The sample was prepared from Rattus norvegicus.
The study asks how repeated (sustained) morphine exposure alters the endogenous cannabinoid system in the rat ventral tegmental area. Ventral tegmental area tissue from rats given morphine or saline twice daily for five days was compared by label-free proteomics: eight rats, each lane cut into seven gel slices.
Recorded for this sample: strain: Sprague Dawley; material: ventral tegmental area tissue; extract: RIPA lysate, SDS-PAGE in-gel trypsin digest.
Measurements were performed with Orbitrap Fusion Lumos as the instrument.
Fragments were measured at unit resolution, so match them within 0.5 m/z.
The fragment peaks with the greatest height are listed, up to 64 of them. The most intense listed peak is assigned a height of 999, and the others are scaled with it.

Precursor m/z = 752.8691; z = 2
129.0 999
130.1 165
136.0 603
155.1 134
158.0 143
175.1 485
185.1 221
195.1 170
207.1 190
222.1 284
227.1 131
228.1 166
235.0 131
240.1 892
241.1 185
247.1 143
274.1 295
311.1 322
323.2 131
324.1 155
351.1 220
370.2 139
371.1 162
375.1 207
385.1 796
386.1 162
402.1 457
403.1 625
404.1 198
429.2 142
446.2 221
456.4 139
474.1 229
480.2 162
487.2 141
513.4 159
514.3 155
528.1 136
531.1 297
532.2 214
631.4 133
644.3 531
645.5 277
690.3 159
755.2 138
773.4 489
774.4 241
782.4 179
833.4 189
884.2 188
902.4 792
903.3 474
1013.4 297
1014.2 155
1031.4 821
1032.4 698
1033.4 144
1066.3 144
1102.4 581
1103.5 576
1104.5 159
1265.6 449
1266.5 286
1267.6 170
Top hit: [Ammonia-loss]-QKYAEEELEQVR - almost certain
Mods: ammonia loss on the N-terminus; Formula: C65H101N17O24; Error: +2.1 ppm; Explained intensity: 57%; Bond coverage: 10 of 11; Source protein: Stromal interaction molecule 1 (Stim1, P84903); Species: Rattus norvegicus; Neutral mass: 1503.724 Da; Order not shown by the fragments: Q1-K2
Labelled peaks:
m/z 136.0: imm. Y
m/z 158.0: y1-17
m/z 175.1: y1
m/z 222.1: b2-18
m/z 240.1: b2
m/z 274.1: y2
m/z 375.1: a3
m/z 385.1: b3-18
m/z 402.1: y3
m/z 403.1: b3
m/z 404.1: b3 iso1
m/z 446.2: a4
m/z 474.1: b4
m/z 531.1: y4
m/z 644.3: y5
m/z 773.4: y6
m/z 774.4: y6 iso1
m/z 902.4: y7
m/z 903.3: y7 iso1
m/z 1013.4: y8-18
m/z 1014.2: y8-18 iso1
m/z 1031.4: y8
m/z 1102.4: y9
m/z 1265.6: y10
m/z 1266.5: y10 iso1